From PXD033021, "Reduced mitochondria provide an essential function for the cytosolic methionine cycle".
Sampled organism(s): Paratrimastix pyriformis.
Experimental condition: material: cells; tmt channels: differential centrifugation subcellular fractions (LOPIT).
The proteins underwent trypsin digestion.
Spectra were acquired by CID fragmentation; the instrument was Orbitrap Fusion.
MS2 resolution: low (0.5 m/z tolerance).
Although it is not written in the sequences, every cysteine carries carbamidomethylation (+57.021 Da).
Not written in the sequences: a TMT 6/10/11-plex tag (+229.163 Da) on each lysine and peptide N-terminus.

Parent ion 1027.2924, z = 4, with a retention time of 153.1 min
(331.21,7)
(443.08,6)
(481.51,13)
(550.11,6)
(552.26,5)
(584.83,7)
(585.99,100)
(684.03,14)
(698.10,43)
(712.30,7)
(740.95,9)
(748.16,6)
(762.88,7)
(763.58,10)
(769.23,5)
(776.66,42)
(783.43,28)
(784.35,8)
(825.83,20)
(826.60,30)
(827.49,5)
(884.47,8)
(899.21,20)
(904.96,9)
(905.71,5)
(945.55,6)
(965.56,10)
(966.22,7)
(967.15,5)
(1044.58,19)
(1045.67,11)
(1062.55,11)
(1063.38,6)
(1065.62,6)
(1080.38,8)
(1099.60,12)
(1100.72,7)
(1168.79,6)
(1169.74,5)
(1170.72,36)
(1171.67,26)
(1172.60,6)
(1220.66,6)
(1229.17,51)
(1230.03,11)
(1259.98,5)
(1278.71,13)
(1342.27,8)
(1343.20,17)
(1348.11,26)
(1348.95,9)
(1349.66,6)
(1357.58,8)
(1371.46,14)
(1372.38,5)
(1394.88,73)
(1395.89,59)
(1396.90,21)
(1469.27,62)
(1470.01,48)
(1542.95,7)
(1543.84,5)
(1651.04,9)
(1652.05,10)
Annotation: y3 331.21 | y11 1168.79 | y11++ 584.83 | y13 1394.88 | y13++ 698.10 | y20++ 1080.38 | y26++ 1342.27 | b6 783.43 | b7 884.47 | b9 1099.60 | b10 1170.72 | b10++ 585.99 | b12++ 684.03 | b14++ 740.95 | b15++ 776.66 | b16 1651.04 | b28++ 1470.01 | b12-NH3 1349.66 | b19-H2O++ 965.56 | b6 iso1 784.35 | b9 iso1 1100.72 | y11 iso1 1169.74 | b10 iso1 1171.67 | y13 iso1 1395.89 | b16 iso1 1652.05
Peptide matches:
#1 GAPQTVTSQAPVGGAVPTVSGLCFTVPEPLAEEAQVGVR: high, 90%
Mods: only the fixed ones
Calculated monoisotopic mass: 4105.1357 Da
Cleavages seen: 13 of 38
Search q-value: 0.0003
Protein: Microtubule-associated protein (PAPYR_2666, A0ABQ8UT06)
Taxon: Paratrimastix pyriformis